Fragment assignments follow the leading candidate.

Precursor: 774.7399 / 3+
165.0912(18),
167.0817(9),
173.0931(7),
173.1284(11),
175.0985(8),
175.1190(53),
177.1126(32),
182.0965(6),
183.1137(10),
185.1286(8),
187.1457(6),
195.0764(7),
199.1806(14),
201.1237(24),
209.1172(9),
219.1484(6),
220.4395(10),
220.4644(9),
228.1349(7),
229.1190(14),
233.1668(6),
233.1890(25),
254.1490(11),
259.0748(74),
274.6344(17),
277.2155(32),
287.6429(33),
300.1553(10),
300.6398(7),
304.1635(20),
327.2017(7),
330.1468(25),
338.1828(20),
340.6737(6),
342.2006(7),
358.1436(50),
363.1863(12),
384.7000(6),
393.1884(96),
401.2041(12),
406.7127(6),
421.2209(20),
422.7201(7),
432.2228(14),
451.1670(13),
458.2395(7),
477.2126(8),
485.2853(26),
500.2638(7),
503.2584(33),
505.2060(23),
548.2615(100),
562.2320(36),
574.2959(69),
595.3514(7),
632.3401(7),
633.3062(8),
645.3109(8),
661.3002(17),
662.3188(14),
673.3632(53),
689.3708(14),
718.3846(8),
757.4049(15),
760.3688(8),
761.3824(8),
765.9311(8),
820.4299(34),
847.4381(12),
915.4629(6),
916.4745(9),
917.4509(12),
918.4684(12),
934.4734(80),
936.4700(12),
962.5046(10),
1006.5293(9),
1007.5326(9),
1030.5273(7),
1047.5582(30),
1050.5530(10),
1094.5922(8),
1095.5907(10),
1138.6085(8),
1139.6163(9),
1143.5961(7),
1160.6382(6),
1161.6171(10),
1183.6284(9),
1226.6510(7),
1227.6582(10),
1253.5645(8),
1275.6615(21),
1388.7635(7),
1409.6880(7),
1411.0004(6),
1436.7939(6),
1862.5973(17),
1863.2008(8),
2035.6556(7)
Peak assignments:
y1 +R	175.1190
y2 +E	304.1635
y3 +Q	432.2228
y4 +A	503.2584
y5 +A	574.2959
y6 +V	673.3632
y7 +F	820.4299
y10 +LLN	1160.6382
b9	934.4734
b10 +I	1047.5582
b12 +DL	1275.6615
b13 +L	1388.7635
b6-H2O	645.3109
b9-H2O	916.4745
b9-NH3	917.4509
b10-NH3	1030.5273
precursor^2	1161.6171
internal-AID	300.1553
internal-IDL	342.2006
internal-TAID	401.2041
Best candidate: Q(deam)MVFGVVTAIDLLNFVAAQER (confidence 65%); or QMVFGVVTAIDLLNFVAAQER isolated at M+1 (confidence 30%)
Organism: Homo sapiens | Measured neutral mass: 2321.198 Da

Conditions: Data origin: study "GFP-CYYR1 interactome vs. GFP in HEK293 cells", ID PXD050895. Organism of origin: Homo sapiens. Sample details: strain: HEK293; material: cell lysate; extract: GFP-Trap affinity pull-down. Enzyme used for proteolysis: trypsin. Acquisition details: instrument Q Exactive HF-X, fragmentation HCD.